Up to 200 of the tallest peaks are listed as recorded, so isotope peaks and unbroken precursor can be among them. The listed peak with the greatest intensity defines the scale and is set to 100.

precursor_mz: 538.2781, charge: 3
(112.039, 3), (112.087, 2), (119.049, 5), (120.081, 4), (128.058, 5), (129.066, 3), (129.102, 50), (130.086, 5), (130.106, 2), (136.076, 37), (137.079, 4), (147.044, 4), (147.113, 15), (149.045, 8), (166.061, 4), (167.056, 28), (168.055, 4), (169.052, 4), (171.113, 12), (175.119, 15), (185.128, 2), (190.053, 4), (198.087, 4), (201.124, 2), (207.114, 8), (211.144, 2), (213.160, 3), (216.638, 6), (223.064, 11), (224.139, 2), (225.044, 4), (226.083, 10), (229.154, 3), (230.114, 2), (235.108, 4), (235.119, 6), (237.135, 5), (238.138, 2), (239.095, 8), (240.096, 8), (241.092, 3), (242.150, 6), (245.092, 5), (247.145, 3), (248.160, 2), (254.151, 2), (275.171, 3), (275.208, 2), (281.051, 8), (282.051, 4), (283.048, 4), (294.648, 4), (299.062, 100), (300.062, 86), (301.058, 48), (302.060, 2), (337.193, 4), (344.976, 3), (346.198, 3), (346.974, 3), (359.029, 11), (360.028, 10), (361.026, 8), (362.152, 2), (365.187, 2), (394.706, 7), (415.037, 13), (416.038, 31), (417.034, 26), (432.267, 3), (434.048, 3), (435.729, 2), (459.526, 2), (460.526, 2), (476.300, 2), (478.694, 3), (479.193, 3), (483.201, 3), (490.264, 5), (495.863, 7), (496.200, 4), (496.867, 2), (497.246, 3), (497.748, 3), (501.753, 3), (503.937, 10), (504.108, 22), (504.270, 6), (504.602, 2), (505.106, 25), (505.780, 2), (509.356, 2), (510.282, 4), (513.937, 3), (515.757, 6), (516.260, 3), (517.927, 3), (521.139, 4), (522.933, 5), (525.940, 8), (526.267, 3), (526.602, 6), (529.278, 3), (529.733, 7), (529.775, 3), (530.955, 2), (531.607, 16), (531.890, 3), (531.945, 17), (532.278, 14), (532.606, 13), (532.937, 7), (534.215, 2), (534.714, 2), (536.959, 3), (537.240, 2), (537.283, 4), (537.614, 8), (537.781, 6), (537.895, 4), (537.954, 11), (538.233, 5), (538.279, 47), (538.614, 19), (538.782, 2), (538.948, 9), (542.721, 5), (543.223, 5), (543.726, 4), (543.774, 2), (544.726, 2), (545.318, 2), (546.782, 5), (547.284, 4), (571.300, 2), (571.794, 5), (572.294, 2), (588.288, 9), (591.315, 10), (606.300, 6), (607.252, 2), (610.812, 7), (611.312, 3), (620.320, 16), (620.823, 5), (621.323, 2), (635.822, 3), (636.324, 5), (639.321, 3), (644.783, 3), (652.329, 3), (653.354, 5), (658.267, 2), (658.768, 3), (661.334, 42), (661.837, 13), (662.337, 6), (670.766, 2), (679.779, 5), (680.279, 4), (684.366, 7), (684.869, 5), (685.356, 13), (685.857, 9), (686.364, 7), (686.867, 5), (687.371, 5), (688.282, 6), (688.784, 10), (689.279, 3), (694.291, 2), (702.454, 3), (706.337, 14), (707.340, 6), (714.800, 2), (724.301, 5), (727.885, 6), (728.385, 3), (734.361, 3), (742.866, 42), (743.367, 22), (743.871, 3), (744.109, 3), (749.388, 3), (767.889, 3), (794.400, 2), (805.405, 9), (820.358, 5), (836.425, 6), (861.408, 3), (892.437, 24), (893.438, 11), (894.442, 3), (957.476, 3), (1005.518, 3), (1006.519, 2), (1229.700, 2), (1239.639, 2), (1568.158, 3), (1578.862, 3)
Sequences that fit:
1. KYTQVFNANDRTR (confident, 99%)
Mods: none
Theoretical neutral mass: 1611.8118 Da
Precursor error: +0.4 ppm
Bond coverage: 7 of 12
Source protein: Dynamin associated protein 160, isoform D (Dap160, M9ND00)
Taxon: Drosophila melanogaster
Observed mass: 1611.812 Da
Fragment matches:
538.279 → parent+++
742.866 → y12++
661.334 → y5
136.076 → immonium Y
743.367 → y12++ isotope
538.614 → parent+++ isotope
175.119 → y1
538.948 → parent+++ 2nd isotope
610.812 → y10++
662.337 → y5 isotope
216.638 → y3++
546.782 → y9++
137.079 → immonium Y isotope
547.284 → y9++ isotope
120.081 → immonium F
497.246 → y8++
432.267 → y3
743.871 → y12++ 2nd isotope
611.312 → y10++ isotope
497.748 → y8++ isotope
652.329 → y11-H2O++
112.087 → immonium R-NH3

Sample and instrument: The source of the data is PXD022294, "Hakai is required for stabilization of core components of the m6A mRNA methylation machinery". The sample originates from Drosophila melanogaster. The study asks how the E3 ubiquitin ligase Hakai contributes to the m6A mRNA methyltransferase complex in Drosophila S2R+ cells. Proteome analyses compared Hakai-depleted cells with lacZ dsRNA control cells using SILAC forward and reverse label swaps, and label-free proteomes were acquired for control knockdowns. Proteins were subjected to digestion with trypsin. Fragmentation by HCD; spectra measured on Q Exactive Plus.